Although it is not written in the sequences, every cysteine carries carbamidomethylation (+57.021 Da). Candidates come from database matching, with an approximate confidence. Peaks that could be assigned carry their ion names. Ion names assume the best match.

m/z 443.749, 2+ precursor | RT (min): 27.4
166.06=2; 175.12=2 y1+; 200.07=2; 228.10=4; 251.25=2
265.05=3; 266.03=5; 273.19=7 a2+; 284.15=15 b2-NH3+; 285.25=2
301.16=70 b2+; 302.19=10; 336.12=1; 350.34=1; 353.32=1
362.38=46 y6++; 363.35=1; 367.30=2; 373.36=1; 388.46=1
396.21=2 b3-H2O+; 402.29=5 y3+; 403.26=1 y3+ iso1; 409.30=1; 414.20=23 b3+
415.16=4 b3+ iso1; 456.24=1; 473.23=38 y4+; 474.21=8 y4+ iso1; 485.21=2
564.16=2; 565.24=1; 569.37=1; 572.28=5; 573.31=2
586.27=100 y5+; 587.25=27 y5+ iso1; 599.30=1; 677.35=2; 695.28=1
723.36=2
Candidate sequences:
* YHLANIR (near certain, 99%)
Modified residues: none
Formula: C40H63N13O10
Explained intensity: 86%
Cleavages seen: 5 of 6

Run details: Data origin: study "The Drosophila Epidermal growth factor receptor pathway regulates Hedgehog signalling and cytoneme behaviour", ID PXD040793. Sample source (organism): Drosophila melanogaster. The study asks how the EGFR pathway regulates Hedgehog signalling and cytoneme behaviour in Drosophila epithelia, with a focus on the Hh co-receptor Ihog. To find Ihog-binding proteins, larvae expressing Ihog-RFP or RFP alone were lysed, the tagged proteins were pulled down with RFP-Trap beads, and the co-precipitated proteins were identified by LC-MS/MS. Sample details: material: whole larvae; genotype: act-Gal4, Gal80ts > UAS-Ihog-RFP; treatment: RFP-Trap pull-down of Ihog-RFP; time: 18 h transgene expression; extract: RFP-Trap immunoprecipitate. The digesting enzyme was trypsin. Data were collected with CID fragmentation on LTQ Orbitrap Velos. Fragment tolerance: 0.5 m/z.